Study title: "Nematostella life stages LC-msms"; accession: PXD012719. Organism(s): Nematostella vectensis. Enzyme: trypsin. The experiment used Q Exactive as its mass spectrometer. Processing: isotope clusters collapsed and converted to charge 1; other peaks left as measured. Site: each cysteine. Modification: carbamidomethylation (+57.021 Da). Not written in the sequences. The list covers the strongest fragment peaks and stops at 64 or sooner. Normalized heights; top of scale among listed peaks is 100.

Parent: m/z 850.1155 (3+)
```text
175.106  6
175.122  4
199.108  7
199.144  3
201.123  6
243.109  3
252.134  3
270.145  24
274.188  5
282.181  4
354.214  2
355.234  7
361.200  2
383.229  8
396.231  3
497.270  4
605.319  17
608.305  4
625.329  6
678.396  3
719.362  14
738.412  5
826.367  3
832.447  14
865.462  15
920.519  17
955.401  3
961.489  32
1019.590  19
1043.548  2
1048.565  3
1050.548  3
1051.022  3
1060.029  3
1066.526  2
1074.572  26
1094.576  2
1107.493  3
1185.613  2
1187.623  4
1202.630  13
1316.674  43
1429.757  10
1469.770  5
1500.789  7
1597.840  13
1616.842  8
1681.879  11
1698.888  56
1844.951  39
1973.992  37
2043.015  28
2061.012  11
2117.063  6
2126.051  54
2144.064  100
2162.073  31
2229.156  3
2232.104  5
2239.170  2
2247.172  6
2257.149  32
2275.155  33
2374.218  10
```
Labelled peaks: 2144.064 b20-H2O; 1844.951 b17; 1973.992 b18; 2275.155 b21; 2257.149 b21-H2O; 2162.073 b20; 2043.015 b19-H2O; 1019.590 b10; 920.519 b9; 865.462 b16++; 2061.012 b19; 2374.218 b22; 1616.842 b15; 2247.172 a21; 175.106 y2; 1469.770 b14; 1187.623 b22++; 282.181 int(APL); 199.144 int(VV); 678.396 b7; 354.214 b4
Candidate sequences:
* KGPAPLNLEVPEHSFLDESTLVVG: 99%
Intensity explained: 48%
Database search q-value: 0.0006
From protein: Cytochrome b-c1 complex subunit Rieske, mitochondrial (NEMVEDRAFT_v1g212662, A7SI73)
Neutral mass: 2547.325 Da
Residues the ladder does not order: K1-A4, P5-N7, L8-E9, P11-S14, V23-G24